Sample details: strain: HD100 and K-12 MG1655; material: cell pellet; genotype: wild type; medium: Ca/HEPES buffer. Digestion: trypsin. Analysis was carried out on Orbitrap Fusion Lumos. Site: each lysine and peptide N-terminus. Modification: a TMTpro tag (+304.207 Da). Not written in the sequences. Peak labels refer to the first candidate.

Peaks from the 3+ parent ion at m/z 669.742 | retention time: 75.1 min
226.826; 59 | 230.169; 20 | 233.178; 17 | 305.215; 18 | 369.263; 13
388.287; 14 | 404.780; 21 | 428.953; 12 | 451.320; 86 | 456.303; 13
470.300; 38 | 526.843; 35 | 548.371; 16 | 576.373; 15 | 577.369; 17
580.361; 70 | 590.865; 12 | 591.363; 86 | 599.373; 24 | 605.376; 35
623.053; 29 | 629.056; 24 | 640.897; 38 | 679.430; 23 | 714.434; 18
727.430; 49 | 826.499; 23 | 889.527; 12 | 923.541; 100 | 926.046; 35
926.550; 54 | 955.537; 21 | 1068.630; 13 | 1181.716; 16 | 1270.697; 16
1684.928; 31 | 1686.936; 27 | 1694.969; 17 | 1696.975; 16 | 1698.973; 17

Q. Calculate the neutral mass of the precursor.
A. 2006.204 Da, the result of (m/z minus 1.00728) times 3.

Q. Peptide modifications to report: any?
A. No, none.

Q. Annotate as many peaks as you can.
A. {"y1": 451.320, "b5++": 591.363, "y2": 580.361, "y3": 727.430, "b3++": 470.300, "b6++": 640.897, "b4++": 526.843, "y4": 826.499, "y5": 955.537, "b2++": 404.780, "intact tag": 305.215, "b7++": 714.434, "y8": 1270.697, "b5": 1181.716, "y6": 1068.630, "b1++": 369.263}

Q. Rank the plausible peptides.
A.
1. KAMIEVFEK (0.99)

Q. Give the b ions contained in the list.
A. b1, b2, b3, b4, b5, b6 and b7.